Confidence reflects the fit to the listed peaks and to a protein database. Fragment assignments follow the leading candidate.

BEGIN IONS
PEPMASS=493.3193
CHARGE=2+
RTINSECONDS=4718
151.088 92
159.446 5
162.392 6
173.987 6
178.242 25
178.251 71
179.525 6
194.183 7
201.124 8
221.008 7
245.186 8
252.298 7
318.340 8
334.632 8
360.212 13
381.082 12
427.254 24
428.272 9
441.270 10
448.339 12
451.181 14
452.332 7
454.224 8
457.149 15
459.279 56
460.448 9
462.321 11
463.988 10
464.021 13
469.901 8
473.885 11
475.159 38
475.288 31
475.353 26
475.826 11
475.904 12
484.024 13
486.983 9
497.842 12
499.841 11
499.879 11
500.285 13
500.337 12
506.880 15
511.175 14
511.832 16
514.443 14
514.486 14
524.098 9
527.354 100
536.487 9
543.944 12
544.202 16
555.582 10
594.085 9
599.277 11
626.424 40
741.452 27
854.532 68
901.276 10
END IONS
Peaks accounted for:
- 245.186: y2 +LI
- 360.212: y3 +D
- 459.279: y4 +V
- 527.354: b5
- 626.424: b6 +V
- 741.452: b7 +D
- 854.532: b8 +L
- 441.270: y4-H2O
Interpretation: KTIAIVDLI (confidence 95%)
Share of listed intensity explained: 29%
Bond coverage: 4 of 8
Protein: Intraflagellar transport protein 172 homolog (IFT172, Q9UG01)
Measured neutral mass: 984.624 Da
Stretches of unproven order: K1-I5

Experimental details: Material from Homo sapiens was analysed. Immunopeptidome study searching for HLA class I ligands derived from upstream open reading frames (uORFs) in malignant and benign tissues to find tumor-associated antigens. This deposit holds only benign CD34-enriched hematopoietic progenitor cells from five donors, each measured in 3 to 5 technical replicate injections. Recorded for this sample: material: CD34-enriched hematopoietic progenitor cells from mobilized blood; clinical group: benign (no hematological malignancy); extract: HLA class I peptides (W6/32 immunoaffinity); method: nano-LC-MS/MS, Orbitrap Fusion Lumos, CID, positive. No protease step here; the peptides were measured undigested. Note that fragmentation was by CID.